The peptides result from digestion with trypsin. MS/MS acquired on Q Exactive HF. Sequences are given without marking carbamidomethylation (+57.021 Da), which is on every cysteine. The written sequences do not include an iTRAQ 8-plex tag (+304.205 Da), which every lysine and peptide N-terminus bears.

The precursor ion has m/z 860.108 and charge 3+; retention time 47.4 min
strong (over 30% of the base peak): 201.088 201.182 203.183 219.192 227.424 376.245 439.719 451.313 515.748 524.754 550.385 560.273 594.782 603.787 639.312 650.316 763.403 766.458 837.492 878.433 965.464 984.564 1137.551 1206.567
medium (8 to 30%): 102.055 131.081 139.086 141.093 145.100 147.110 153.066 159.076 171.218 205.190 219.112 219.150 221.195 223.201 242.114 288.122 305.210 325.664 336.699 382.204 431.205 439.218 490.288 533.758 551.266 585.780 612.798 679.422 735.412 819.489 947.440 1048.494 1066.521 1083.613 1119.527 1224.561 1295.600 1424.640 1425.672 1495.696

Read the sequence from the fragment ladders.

Precursor m/z 860.108, charge 3+, neutral mass 2577.302 Da.

y ladder from the C-terminus, baseline water + proton = 19.018:
y1 451.313: +432.295 = K(+304.21)
y2 550.385: +99.072 = V
y3 679.422: +129.037 = E
y4 766.458: +87.036 = S
y5 837.492: +71.034 = A
y6 984.564: +147.072 = F
y7 1083.613: +99.049 = V
Last y ion to whole peptide (MH+): 1494.70 = an unread stretch

b series, read from the N-terminus, starting from a proton (1.007):
b1 376.245: +375.238 = A with the terminal +304.21
b2 490.288: +114.043 = N
b3 650.316: +160.028 = C(+57.02)
b4 763.403: +113.087 = L/I
b5 878.433: +115.030 = D
b6 965.464: +87.031 = S
b7 1066.521: +101.057 = T
b8 1137.551: +71.030 = A
b? 1295.600: +158.049 = an unread stretch
b? 1424.640: +129.040 = E
b? 1495.696: +71.056 = A

So far the sequence reads ANCLDSTA[158.049 Da]EAVFASEVK, with masses in place of the unread parts. L stands for leucine or isoleucine, which have the same mass.

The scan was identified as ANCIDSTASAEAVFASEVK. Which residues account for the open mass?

The gap of 158.049 is SA, calculated 158.069.
Calculated mass 2577.321 Da; observed 2577.302 Da.

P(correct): 0.99
Fragment matches: 102.055 imm E, 131.081 int AS-28, 159.076 int AS, 219.112 int FA, 305.210 intact tag, 376.245 b(1), 451.313 y(1), 490.288 b(2), 550.385 y(2), 650.316 b(3), 679.422 y(3), 735.412 a(4), 763.403 b(4), 766.458 y(4), 819.489 y(5)-18, 837.492 y(5), 878.433 b(5), 947.440 b(6)-18, 965.464 b(6), 984.564 y(6), 1048.494 b(7)-18, 1066.521 b(7), 1083.613 y(7), 1119.527 b(8)-18, 1137.551 b(8), 1206.567 b(9)-18, 1224.561 b(9), 1295.600 b(10), 1424.640 b(11), 1495.696 b(12)